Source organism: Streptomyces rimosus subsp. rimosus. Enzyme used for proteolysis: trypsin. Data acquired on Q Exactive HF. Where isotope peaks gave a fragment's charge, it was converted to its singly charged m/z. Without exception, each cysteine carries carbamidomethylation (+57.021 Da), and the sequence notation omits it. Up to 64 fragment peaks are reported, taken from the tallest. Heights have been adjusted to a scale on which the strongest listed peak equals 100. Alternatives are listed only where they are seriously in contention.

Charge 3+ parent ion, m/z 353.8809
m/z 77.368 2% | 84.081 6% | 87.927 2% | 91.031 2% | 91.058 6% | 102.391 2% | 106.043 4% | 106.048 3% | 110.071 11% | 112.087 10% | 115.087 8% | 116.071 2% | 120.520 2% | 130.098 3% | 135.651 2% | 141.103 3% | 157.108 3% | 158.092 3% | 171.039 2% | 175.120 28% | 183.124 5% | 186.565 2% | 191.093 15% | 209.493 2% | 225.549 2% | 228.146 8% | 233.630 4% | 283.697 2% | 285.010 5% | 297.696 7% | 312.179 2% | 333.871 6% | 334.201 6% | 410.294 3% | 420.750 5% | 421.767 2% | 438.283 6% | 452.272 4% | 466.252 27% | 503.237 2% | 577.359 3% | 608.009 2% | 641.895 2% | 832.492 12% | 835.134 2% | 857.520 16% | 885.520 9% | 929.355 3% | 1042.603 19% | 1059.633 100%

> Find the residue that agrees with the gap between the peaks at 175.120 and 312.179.
The peaks are 137.059 apart, matching histidine (H) with residue mass 137.059.

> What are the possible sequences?
RAPLRPGHR
Chance of being right: 0.99

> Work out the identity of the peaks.
110.071 is Imm-H, 112.087 is Imm-R-NH3, 157.108 is y1-H2O+, 158.092 is y1-NH3+, 175.120 is y1+, 228.146 is b2+, 233.630 is y4++, 297.696 is b5++, 312.179 is y2+, 438.283 is b4+, 452.272 is y8++, 466.252 is y4+, 577.359 is b5-NH3+, 832.492 is y7+, 857.520 is a8+, 885.520 is b8+, 1059.633 is parent+

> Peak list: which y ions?
y1, y2, y4, y7 and y8.

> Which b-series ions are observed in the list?
b2, b4, b5 and b8.

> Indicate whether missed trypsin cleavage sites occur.
Number missed: 1, directly after R1.